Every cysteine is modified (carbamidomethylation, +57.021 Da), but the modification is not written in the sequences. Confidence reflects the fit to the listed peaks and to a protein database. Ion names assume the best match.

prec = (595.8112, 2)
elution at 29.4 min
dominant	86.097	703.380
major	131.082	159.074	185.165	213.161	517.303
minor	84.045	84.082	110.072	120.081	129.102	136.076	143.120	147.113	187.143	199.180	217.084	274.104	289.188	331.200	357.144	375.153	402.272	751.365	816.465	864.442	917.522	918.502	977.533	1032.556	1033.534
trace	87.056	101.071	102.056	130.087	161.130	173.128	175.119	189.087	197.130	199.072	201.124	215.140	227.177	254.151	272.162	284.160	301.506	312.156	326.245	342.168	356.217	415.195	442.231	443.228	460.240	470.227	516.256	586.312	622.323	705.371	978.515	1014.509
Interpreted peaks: none made
Peptide: no reliable match
Precursor neutral mass: 1189.608 Da

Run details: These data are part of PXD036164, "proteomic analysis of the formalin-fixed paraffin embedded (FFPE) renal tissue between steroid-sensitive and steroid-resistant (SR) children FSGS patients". Sample origin: Homo sapiens. Experimental condition: material: kidney biopsy, formalin-fixed paraffin-embedded; clinical group: focal segmental glomerulosclerosis (children). Digestion enzyme: trypsin. How were the spectra acquired? On Q Exactive HF, using HCD.